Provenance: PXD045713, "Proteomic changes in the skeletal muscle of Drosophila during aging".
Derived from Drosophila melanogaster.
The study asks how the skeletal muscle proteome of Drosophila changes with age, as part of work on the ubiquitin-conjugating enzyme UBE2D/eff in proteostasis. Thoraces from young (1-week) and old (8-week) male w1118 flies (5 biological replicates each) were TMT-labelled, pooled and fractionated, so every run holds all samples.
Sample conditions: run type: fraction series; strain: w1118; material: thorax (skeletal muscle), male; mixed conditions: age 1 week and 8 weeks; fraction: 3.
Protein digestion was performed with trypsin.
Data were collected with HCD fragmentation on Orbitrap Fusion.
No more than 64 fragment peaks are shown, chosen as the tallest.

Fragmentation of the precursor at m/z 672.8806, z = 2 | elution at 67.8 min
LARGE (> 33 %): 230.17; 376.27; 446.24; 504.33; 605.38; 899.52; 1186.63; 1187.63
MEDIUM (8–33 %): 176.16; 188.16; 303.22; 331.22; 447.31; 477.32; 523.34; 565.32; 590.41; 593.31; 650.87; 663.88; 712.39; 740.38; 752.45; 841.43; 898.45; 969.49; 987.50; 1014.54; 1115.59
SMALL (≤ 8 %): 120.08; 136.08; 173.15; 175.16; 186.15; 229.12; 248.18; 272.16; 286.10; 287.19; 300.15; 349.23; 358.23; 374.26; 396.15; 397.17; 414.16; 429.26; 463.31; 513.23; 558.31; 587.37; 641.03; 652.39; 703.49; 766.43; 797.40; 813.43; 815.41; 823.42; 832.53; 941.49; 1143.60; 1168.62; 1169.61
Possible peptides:
#1 (+229.16)-TDFFTGAK(+229.16) (0.99)
Share of listed intensity explained: 65% | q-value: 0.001 | Protein match: Nuclear migration protein nudC (nudC, Q9VVA6) | Species: Drosophila melanogaster
Peak labels:
376.27 → y1
447.31 → y2
504.33 → y3
605.38 → y4
752.45 → y5
899.52 → y6
1014.54 → y7
331.22 → b1
446.24 → b2
593.31 → b3
740.38 → b4
841.43 → b5
898.45 → b6
969.49 → b7
587.37 → y4-H2O
823.42 → b5-H2O
303.22 → a1
565.32 → a3
712.39 → a4
813.43 → a5
941.49 → a7
663.88 → precursor-H2O^2
120.08 → imm F
230.17 → intact tag